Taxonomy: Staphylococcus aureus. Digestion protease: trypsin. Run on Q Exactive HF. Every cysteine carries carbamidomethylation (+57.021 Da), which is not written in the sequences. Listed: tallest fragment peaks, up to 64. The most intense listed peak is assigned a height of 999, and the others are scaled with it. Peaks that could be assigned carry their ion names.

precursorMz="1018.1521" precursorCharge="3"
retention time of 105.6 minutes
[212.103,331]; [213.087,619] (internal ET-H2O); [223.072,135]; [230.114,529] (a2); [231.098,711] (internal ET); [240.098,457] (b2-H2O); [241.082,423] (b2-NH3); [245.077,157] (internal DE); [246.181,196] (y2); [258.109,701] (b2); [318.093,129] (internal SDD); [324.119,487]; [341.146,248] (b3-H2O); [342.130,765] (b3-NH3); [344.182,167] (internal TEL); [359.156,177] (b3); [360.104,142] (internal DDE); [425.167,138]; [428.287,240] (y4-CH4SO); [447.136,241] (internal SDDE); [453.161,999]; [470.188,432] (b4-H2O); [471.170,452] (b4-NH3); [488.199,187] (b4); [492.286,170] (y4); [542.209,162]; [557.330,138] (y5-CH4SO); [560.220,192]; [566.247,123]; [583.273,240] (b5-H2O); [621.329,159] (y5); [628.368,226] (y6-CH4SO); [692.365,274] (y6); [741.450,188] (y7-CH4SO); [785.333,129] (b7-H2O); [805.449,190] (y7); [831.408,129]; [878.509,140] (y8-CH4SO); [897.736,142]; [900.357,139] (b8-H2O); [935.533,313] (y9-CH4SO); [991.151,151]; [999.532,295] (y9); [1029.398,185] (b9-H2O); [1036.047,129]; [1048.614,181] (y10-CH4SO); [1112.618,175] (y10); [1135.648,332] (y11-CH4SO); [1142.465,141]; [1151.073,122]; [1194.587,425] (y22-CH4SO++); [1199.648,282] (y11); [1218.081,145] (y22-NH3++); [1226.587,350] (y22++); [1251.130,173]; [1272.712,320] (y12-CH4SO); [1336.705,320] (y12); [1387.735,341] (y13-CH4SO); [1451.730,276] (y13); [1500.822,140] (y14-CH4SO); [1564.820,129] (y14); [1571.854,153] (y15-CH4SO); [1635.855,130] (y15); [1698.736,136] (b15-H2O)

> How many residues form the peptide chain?
27 residues long.

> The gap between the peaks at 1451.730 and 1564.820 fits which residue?
The peaks are 113.090 apart, matching leucine or isoleucine (L/I) with residue mass 113.084.

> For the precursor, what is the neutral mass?
3051.434 Da, which is the difference m/z − 1.00728 multiplied by 3.

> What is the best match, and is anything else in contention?
QETELSDDELQEAIDHSLGHLAEM[+15.9949]VVK
Probability correct: 99%
Also possible: none close

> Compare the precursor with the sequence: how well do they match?
Against the calculated m/z of 1018.1520, the error is +0.1 ppm.

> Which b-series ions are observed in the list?
b2, b3 and b4.

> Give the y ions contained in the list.
y2, y4, y5, y6, y7, y9, y10, y11, y12, y13, y14, y15 and y22.